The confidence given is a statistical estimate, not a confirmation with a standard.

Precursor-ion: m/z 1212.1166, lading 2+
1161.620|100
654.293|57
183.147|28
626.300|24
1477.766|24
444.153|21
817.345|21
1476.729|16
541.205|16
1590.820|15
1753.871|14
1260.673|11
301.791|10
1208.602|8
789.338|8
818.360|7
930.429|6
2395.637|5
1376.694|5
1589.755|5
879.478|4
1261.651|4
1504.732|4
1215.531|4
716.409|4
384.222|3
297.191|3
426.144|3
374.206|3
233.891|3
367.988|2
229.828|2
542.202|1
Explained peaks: 374.21 is internal PIY; 716.41 is y6; 879.48 is y7; 1161.62 is y10; 1260.67 is y11; 1476.73 is y13
Assignment: C(cam)VSGGPIYITDVPGQYDLDLIK, 60%

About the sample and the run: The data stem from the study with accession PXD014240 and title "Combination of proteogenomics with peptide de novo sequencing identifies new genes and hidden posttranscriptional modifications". Source organism: Sordaria macrospora. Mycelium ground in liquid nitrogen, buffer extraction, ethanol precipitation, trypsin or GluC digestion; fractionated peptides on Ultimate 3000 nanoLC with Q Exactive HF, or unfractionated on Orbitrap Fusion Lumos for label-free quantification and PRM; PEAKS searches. Digestion of the proteins employed trypsin.